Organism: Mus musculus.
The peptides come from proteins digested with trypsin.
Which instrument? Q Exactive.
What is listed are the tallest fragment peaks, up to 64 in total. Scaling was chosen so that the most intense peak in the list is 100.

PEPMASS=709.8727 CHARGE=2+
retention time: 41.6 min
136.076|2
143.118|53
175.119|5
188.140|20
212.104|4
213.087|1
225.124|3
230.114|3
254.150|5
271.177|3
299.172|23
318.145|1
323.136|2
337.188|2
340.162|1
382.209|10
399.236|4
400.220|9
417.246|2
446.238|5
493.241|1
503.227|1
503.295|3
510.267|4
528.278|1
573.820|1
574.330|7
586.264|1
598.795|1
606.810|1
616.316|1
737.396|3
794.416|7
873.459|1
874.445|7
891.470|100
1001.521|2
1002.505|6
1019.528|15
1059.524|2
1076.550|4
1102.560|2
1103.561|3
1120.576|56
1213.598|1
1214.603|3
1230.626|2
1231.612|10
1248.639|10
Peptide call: [Carbamidomethyl]-IQTQPGYANTLR
Probability: 0.75
Other candidates: nothing close
What each peak is:
175.12 y1 +R
503.30 y4 +NTL
574.33 y5 +A
737.40 y6 +Y
794.42 y7 +G
891.47 y8 +P
446.24 y8++
1019.53 y9 +Q
510.27 y9++
1120.58 y10 +T
1248.64 y11 +Q
299.17 b2 +[Carbamidomethyl]-IQ
400.22 b3 +T
528.28 b4 +Q
873.46 y8-H2O
874.45 y8-NH3
1001.52 y9-H2O
1002.51 y9-NH3
1102.56 y10-H2O
1230.63 y11-H2O
1231.61 y11-NH3
382.21 b3-H2O
143.12 a1
271.18 a2
212.10 internal-QT-H2O
230.11 internal-QT
318.15 internal-PGY
503.23 internal-PGYAN
136.08 immonium Y